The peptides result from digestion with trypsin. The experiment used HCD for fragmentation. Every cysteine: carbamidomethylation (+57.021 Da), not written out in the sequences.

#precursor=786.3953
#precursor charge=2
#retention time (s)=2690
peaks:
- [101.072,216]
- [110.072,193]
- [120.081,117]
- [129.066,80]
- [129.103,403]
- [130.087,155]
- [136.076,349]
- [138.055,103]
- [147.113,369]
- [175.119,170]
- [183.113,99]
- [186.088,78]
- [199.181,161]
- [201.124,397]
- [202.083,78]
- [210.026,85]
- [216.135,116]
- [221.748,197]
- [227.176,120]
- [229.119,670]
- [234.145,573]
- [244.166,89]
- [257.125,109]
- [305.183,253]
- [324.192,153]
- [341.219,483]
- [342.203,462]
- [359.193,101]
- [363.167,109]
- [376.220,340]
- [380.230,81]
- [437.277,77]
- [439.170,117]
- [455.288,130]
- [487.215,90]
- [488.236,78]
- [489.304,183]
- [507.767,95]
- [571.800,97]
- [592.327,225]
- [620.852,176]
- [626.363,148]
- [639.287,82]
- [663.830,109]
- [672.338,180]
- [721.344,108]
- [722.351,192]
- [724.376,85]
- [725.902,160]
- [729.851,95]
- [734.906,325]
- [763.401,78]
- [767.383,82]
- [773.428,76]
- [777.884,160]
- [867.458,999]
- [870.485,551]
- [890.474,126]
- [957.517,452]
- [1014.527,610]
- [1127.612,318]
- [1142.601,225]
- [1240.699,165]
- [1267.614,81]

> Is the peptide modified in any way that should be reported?
No, none.

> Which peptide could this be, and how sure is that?
1. LDSNGQSPFHLAASK	0.99

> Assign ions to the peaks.
- immonium Q, 101.072
- immonium H, 110.072
- immonium F, 120.081
- y1-H2O, 129.103
- y1-NH3, 130.087
- y1, 147.113
- internal-GQ, 186.088
- a2, 201.124
- internal-SN, 202.083
- y2-H2O, 216.135
- b2, 229.119
- y2, 234.145
- y3, 305.183
- y4-NH3, 359.193
- y4, 376.220
- b5, 487.215
- y5, 489.304
- y11++, 571.800
- y6, 626.363
- y13-NH3++, 663.830
- y13++, 672.338
- y14-NH3++, 721.344
- y14++, 729.851
- y7, 773.428
- prec-NH3++, 777.884
- y8, 870.485
- y9, 957.517
- y11, 1142.601
- b12, 1267.614

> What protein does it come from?
Ankyrin repeat domain-containing protein 35 (ANKRD35, Q8N283), residues 50 to 64.

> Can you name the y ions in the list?
y1, y2, y3, y4, y5, y6, y7, y8, y9, y11, y13 and y14.